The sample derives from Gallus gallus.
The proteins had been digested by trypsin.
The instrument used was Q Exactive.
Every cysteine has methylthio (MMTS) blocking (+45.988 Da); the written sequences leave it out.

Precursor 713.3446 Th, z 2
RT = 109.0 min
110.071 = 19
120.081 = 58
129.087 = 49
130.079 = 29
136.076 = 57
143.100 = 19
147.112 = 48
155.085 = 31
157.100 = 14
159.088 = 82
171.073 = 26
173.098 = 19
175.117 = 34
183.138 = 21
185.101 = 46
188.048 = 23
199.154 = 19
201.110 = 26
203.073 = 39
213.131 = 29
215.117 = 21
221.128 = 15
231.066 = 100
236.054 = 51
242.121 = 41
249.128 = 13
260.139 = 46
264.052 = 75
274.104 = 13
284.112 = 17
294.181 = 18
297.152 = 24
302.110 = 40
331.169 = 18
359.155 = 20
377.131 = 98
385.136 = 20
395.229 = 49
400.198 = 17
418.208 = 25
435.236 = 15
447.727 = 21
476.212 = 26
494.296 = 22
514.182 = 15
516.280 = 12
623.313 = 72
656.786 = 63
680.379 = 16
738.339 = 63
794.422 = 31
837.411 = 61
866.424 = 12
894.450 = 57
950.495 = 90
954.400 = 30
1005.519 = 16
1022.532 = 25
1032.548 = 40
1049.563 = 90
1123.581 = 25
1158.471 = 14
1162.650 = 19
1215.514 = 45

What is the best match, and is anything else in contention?
NCIVLVDSTPYR (prob. 99%)

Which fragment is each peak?
175.117 y1+ | 435.236 y3+ | 623.313 y5+ | 738.339 y6+ | 837.411 y7+ | 950.495 y8+ | 1049.563 y9+ | 1162.650 y10+ | 264.052 b2+ | 377.131 b3+ | 418.208 y3-NH3+ | 1032.548 y9-NH3+ | 516.280 y9-H2O++ | 236.054 a2+ | 136.076 imm Y
Apparently also in the isolation window: DDATEVNWVTFK (2+), giving 147.112 y1+ | 294.181 y2+ | 395.229 y3+ | 494.296 y4+ | 680.379 y5+ | 794.422 y6+ | 1022.532 y8+ | 1123.581 y9+